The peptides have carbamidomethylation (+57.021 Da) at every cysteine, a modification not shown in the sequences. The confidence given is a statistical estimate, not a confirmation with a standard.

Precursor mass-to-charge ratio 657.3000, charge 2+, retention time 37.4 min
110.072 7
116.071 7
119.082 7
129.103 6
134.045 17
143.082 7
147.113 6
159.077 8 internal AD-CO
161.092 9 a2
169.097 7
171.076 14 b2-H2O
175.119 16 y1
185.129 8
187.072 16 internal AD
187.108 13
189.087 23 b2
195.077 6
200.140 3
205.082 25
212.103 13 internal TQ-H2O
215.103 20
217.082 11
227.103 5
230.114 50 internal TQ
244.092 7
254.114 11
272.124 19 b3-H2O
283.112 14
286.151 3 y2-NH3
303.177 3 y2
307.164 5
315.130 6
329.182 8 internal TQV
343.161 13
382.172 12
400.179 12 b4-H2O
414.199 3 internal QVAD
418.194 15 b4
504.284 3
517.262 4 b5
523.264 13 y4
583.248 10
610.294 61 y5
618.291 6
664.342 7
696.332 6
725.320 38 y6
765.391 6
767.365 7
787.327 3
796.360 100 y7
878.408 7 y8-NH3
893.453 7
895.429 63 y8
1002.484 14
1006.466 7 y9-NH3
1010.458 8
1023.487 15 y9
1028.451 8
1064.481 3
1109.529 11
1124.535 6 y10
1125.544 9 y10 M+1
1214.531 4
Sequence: STTQVADSGYQR selected as M+1
Reliability: 90%
Mods: none | Share of listed intensity explained: 62% | Bond coverage: 9 of 11 | From protein: Exocyst complex component 4 (EXOC4, Q96A65) | Precursor neutral mass: 1312.585 Da (M+1 peak) | Stretches of unproven order: S1-T2, G9-Y10

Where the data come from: Origin (species): Homo sapiens. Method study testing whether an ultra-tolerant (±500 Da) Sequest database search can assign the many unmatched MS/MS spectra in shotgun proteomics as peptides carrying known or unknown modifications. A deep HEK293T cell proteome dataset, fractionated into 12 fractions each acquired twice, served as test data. Sample details: strain: HEK293T; material: cells; method: Q Exactive, data-dependent MS/MS. Peptides were produced with trypsin as the protease. Tandem mass spectra were obtained by HCD.